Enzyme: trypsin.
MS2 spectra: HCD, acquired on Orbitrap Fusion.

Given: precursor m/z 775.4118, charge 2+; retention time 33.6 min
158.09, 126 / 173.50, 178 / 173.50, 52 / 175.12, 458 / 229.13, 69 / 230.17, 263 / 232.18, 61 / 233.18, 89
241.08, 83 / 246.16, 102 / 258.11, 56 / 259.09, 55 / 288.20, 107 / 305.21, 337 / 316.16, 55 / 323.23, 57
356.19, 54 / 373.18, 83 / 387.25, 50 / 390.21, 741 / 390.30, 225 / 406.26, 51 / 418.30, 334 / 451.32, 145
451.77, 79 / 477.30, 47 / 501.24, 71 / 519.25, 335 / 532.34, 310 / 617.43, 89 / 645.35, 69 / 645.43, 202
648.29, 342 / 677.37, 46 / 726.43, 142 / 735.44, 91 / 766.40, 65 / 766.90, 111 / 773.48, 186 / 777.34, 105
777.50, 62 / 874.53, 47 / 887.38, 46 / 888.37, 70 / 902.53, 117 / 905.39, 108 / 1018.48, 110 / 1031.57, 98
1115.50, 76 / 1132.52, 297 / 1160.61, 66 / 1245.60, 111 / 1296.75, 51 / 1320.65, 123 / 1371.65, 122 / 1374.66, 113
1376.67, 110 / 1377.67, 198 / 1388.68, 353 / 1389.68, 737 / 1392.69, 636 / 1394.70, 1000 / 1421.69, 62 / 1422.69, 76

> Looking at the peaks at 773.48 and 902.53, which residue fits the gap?
Gap: 129.05 | Match: glutamate (E) | Residue mass: 129.04

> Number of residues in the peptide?
11 residues long.

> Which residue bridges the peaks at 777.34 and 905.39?
The interval measures 128.05 and matches glutamine (Q), residue mass 128.06.

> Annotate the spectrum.
y1 at 175.12; y2 at 246.16; y4 at 390.21; y5 at 519.25; y6 at 648.29; y7 at 777.34; y8 at 905.39; y9 at 1018.48; y10 at 1132.52; b1 at 418.30; b2 at 532.34; b3 at 645.43; b4 at 773.48; b5 at 902.53; b6 at 1031.57; b7 at 1160.61; y1-NH3 at 158.09; y2-NH3 at 229.13; y3-NH3 at 316.16; y4-NH3 at 373.18; y5-H2O at 501.24; y8-H2O at 887.38; y8-NH3 at 888.37; y10-NH3 at 1115.50; a1 at 390.30; a3 at 617.43; a5 at 874.53; precursor-H2O^2+ at 766.40; precursor-NH3^2+ at 766.90; internal EE-H2O at 241.08; internal QE at 258.11; internal EE at 259.09; internal NLQ at 356.19; whole tag at 305.21

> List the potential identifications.
(tmtpro)-LNLQEEEGSAR, 99%

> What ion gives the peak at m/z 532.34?
That's b2 at m/z 532.34, in other words the first 2 residues (LN), charge 1+.

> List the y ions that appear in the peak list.
y1, y2, y4, y5, y6, y7, y8, y9 and y10.